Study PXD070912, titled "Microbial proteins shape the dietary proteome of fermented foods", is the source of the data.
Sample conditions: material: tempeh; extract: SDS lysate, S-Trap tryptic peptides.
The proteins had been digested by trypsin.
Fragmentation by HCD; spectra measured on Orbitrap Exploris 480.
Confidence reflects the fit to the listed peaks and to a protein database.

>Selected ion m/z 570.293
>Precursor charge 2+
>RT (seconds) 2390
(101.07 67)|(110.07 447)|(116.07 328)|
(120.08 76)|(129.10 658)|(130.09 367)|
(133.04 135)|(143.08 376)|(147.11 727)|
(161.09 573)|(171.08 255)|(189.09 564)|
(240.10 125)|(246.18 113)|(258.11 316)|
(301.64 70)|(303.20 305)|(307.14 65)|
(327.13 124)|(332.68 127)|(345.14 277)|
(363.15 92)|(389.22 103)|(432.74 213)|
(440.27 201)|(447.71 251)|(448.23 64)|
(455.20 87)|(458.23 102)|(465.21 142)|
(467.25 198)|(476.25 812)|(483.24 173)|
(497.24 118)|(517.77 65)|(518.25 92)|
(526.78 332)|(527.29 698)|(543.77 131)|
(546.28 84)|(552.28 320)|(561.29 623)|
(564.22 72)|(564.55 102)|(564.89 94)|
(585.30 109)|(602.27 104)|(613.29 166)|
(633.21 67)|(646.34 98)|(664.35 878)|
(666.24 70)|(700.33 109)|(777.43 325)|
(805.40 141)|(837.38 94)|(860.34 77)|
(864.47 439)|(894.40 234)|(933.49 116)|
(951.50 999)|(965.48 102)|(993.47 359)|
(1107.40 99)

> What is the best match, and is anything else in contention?
STSSLHSHGVK [near certain, 99%]

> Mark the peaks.
immonium H 110.07, y_1-18 129.10, y_1-17 130.09, y_1 147.11, a_2 161.09, b_2-18 171.08, b_2 189.09, y_2 246.18, b_3-18 258.11, y_3 303.20, y_6^2+ 332.68, b_4-18 345.14, b_4 363.15, y_7^2+ 389.22, y_8^2+ 432.74, b_9^2+ 447.71, b_5-18 458.23, y_9-18^2+ 467.25, y_9^2+ 476.25, b_10^2+ 497.24, y_10-18^2+ 517.77, y_10^2+ 526.78, y_5 527.29, precursor-18^2+ 561.29, a_6 585.30, b_6 613.29, y_6-18 646.34, y_6 664.35, b_7 700.33, y_7 777.43, b_8 837.38, y_8 864.47, b_9 894.40, y_9-18 933.49, y_9 951.50, a_10 965.48, b_10 993.47

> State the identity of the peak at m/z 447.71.
That peak, m/z 447.71, is b_9^2+: the first 9 residues (STSSLHSHG), charge 2+.

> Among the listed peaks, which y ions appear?
y1, y2, y3, y5, y6, y7, y8, y9 and y10.

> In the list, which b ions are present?
b2, b4, b6, b7, b8, b9 and b10.

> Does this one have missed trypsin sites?
Missed cleavages: none.